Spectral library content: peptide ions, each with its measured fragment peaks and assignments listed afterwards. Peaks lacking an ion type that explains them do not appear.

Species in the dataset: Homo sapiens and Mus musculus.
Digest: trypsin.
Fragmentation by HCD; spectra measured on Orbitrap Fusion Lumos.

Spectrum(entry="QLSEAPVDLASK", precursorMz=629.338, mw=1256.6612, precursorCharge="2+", ions=[(147.113,4,"y1"),(169.134,3,"internal PV-CO"),(197.129,18,"internal PV"),(199.071,11,"internal SE-H2O"),(214.155,35,"a2"),(217.082,14,"internal SE"),(224.140,11,"b2-H2O"),(225.124,6,"b2-NH3"),(234.145,10,"y2"),(242.150,15,"b2"),(288.119,12,"internal SEA"),(305.182,8,"y3"),(311.172,3,"b3-H2O"),(312.156,16,"b3-NH3"),(329.182,4,"b3"),(365.211,10,"y7^2+"),(400.730,3,"y8^2+"),(418.267,12,"y4"),(425.240,4,"internal PVDL"),(440.215,5,"b4-H2O"),(441.199,12,"b4-NH3"),(496.277,8,"internal PVDLA"),(511.252,8,"b5-H2O"),(512.236,5,"b5-NH3"),(529.262,2,"b5"),(533.294,9,"y5"),(583.309,3,"internal PVDLAS"),(620.333,92,"parent-H2O^2+"),(632.362,4,"y6"),(711.404,3,"y7-H2O"),(729.414,100,"y7"),(800.452,39,"y8"),(822.399,9,"b8-H2O"),(911.482,4,"y9-H2O"),(929.494,15,"y9"),(935.483,4,"b9-H2O"),(998.515,3,"y10-H2O"),(1006.520,5,"b10-H2O"),(1016.526,80,"y10"),(1093.547,2,"b11-H2O"),(1129.609,7,"y11")])
Match probability: 0.99

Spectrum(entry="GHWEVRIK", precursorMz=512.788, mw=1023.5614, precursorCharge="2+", ions=[(147.113,1,"y1"),(167.093,14,"a2"),(177.078,2,"b2-H2O"),(195.088,58,"b2"),(260.198,1,"y2"),(381.168,9,"b3"),(383.194,4,"b6^2+"),(415.749,1,"y6^2+"),(416.299,3,"y3"),(431.223,3,"b7-NH3^2+"),(439.737,2,"b7^2+"),(484.279,11,"y7^2+"),(503.784,4,"parent-H2O^2+"),(504.278,3,"parent-NH3^2+"),(510.212,3,"b4"),(515.367,13,"y4"),(571.300,2,"internal WEVR"),(626.400,1,"y5-H2O"),(627.385,1,"y5-NH3"),(644.411,24,"y5"),(765.381,2,"b6"),(812.480,3,"y6-H2O"),(813.464,7,"y6-NH3"),(830.490,100,"y6"),(878.464,1,"b7")])
Match probability: 0.99

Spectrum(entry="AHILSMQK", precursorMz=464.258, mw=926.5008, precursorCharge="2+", ions=[(147.113,13,"y1"),(181.109,19,"a2"),(199.181,2,"internal IL-CO"),(209.104,100,"b2"),(223.156,6,"internal HI-CO"),(227.176,3,"internal IL"),(251.151,6,"internal HI"),(257.161,6,"y2-H2O"),(258.145,12,"y2-NH3"),(260.107,4,"internal MQ"),(275.172,10,"y2"),(296.197,2,"internal ILS-H2O"),(304.177,2,"b3-H2O"),(314.208,5,"internal ILS"),(322.188,35,"b3"),(347.139,4,"internal SMQ"),(406.212,8,"y3"),(420.227,3,"y7-NH3^2+"),(428.740,38,"y7^2+"),(435.272,8,"b4"),(455.746,2,"parent-NH3^2+"),(460.223,4,"internal LSMQ"),(476.218,4,"y4-NH3"),(493.244,23,"y4"),(504.293,8,"b5-H2O"),(522.304,11,"b5"),(588.318,2,"y5-H2O"),(589.302,3,"y5-NH3"),(606.328,46,"y5"),(635.334,10,"b6-H2O"),(653.344,5,"b6"),(702.385,6,"y6-NH3"),(719.412,77,"y6"),(781.402,3,"b7"),(856.469,2,"y7")])
Match probability: 0.99